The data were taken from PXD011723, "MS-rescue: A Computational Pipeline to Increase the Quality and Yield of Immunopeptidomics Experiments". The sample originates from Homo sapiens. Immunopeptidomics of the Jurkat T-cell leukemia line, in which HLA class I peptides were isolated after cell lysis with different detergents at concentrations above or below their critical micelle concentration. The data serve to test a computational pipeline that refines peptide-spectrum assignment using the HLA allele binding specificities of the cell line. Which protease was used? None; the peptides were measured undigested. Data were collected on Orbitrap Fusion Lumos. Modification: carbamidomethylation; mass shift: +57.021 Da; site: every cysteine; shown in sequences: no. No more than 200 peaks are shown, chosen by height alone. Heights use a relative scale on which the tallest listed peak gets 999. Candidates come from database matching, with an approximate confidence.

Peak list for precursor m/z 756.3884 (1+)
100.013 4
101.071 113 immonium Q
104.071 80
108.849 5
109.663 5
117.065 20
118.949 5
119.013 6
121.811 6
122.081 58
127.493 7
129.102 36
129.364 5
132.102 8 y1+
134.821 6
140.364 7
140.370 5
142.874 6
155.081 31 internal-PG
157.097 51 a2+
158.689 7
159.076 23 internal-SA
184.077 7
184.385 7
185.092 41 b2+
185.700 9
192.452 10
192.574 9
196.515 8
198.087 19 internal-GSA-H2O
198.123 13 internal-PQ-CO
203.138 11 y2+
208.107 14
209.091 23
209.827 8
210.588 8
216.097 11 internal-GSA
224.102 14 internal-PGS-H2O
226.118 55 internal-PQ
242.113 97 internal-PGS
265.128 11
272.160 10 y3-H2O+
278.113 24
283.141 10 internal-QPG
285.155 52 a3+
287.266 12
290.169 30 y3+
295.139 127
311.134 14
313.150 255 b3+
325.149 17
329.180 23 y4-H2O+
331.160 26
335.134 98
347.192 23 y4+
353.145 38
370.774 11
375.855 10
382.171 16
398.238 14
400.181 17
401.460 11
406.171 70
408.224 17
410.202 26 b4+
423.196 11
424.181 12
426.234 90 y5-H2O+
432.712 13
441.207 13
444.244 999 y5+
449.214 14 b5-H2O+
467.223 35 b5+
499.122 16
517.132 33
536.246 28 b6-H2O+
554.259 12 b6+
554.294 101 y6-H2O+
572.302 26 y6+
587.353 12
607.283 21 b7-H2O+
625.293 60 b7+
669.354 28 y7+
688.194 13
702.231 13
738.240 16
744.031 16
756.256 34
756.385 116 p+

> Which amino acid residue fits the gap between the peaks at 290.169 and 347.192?
The gap amounts to 57.023; the matching residue is glycine (G) at residue mass 57.021.

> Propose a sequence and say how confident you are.
SPQPGSAL (prob. 99%)

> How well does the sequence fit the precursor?
The error is -0.3 ppm, given a calculated m/z of 756.3886.